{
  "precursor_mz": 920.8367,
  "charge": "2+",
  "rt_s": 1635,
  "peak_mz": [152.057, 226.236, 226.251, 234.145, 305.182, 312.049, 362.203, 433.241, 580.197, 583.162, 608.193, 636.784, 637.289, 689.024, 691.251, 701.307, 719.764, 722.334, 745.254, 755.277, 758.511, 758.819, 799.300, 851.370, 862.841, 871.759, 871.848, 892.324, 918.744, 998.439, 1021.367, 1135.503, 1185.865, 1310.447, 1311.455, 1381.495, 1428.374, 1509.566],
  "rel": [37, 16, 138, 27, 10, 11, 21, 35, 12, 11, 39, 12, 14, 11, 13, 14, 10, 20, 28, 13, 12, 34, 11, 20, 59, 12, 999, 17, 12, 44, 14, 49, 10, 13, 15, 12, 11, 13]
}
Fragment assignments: 234.15 y2, 305.18 y3, 362.20 y4, 433.24 y5, 608.19 b5-98, 636.78 y12(2+), 637.29 y12(2+)+i, 691.25 b12-98(2+), 701.31 y13(2+), 719.76 b13-98(2+), 722.33 y8, 745.25 b6-98, 755.28 b14-98(2+), 758.82 y14(2+), 851.37 y9, 871.85 precursor-98(2+), 892.32 b7-98, 998.44 y10, 1021.37 b8-98, 1135.50 y11, 1310.45 b11-98, 1311.46 b11-98+i, 1381.50 b12-98
Top candidate: [Acetyl]-S[Phospho]DDEHHFESSDAGASK (confidence 0.99)
Modifications: acetylation on the N-terminus and phosphorylation on S1
Formula: C71H102N21O35P
Precursor mass error: +0.2 ppm
Bonds covered: 11 of 15
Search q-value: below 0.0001
Organism: Arabidopsis thaliana
Order not shown by the fragments: S1-D2, S9-D11, S15-K16

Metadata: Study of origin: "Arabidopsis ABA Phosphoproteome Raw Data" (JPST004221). Sample origin: Arabidopsis thaliana. Phosphopeptides enriched by HAMMOC (hydroxy acid-modified metal oxide chromatography); label-free quantification by data-dependent acquisition on a Q Exactive. Experimental condition: strain: Col-0; genotype: wild type; material: root; treatment: abscisic acid (ABA); dose: 50 µM; time: 0 min; extract: phosphopeptide enrichment (HAMMOC). The proteins had been digested by trypsin. Setup: Q Exactive, HCD.